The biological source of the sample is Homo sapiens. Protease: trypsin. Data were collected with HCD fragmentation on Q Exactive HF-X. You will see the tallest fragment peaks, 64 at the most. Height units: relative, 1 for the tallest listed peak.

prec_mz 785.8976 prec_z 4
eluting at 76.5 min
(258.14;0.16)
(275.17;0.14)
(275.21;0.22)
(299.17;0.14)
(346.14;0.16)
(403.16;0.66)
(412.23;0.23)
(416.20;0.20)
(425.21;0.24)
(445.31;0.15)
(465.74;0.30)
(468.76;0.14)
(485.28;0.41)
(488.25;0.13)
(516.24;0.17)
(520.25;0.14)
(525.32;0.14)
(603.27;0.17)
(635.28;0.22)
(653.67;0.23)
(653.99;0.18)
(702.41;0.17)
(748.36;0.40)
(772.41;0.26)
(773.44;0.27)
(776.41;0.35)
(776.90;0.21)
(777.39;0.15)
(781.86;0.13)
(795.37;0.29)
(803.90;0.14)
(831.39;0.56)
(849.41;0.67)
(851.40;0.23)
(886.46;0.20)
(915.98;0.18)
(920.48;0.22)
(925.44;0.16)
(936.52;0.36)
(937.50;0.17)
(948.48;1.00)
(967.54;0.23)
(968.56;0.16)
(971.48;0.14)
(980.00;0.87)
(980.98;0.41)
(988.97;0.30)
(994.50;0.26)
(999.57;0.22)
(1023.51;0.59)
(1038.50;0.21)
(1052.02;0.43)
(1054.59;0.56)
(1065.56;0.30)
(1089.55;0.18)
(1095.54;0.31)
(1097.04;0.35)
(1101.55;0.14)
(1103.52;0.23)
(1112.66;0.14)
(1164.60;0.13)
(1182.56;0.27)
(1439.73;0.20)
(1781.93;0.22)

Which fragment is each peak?
y2+ 275.21
b7-H2O++ 416.20
b7++ 425.21
y4+ 445.31
b8-H2O++ 465.74
y8++ 468.76
internal PDGHL 520.25
b5+ 635.28
y17+++ 653.67
y6+ 702.41
b6+ 748.36
y7+ 773.44
b7-H2O+ 831.39
b7+ 849.41
b15++ 851.40
a8+ 920.48
y8+ 936.52
b8+ 948.48
y17-NH3++ 971.48
y17++ 980.00
b17++ 988.97
y18++ 1023.51
b18++ 1038.50
y9+ 1065.56
b9+ 1095.54
y19++ 1097.04
b10+ 1182.56
y12+ 1439.73

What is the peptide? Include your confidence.
[Acetyl]-SYDRAITVFSPDGHLFQVEYAQEAVKK [0.99]

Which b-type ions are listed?
b5, b6, b7, b8, b9, b10, b15, b17 and b18.